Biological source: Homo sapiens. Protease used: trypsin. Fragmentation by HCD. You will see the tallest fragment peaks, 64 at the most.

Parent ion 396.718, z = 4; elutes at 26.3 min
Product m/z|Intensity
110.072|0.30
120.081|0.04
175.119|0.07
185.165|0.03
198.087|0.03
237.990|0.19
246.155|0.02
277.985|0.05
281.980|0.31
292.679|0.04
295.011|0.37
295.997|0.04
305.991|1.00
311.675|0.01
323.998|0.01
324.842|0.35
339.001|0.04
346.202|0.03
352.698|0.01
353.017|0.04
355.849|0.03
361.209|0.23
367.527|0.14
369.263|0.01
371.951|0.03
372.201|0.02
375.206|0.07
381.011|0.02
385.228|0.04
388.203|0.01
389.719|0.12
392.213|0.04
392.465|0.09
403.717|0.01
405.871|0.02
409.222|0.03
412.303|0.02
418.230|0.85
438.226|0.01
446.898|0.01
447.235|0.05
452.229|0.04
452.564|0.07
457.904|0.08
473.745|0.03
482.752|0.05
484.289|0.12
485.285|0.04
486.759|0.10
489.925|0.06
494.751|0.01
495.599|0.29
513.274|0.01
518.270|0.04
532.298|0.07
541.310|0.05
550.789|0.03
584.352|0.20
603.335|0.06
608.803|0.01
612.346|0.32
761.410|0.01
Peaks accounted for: y1 +R at 175.119, y2 +A at 246.155, y6++ at 346.202, y7++ +S at 389.719, y8++ +G at 418.230, y9++ +H at 486.759, y9+++ at 324.842, y11++ +GA at 550.789, y11+++ at 367.527, y12+++ +D at 405.871, y13+++ +R at 457.904, y14+++ +L at 495.599, y14++++ at 371.951, b3 +VLR at 369.263, b4 +D at 484.289, b5 +G at 541.310, b6 +A at 612.346, b7++ +H at 375.206, b8++ +G at 403.717, b9++ +S at 447.235, b10++ +A at 482.752, b11++ +A at 518.270, y3-NH3 at 385.228, y4-NH3 at 532.298, y5-NH3 at 603.335, y7-NH3 at 761.410, y8-H2O++ at 409.222, y10-H2O++ at 513.274, b9-H2O++ at 438.226, b10-H2O++ at 473.745, a2 at 185.165, a6 at 584.352, parent-H2O++++ at 392.213, parent-NH3++++ at 392.465, imm(H) at 110.072, imm(F) at 120.081, y14++++ iso1 at 372.201
Candidates, best first:
1. VLRDGAHGSAAFRAR [99%]
Mods: none | Chemical formula: C67H110N26O19 | Explained intensity: 59% | From protein: Gamma-glutamylaminecyclotransferase (GGACT, Q9BVM4) | Protein's organism: Homo sapiens | Precursor neutral mass: 1582.843 Da | Stretches of unproven order: F12-R13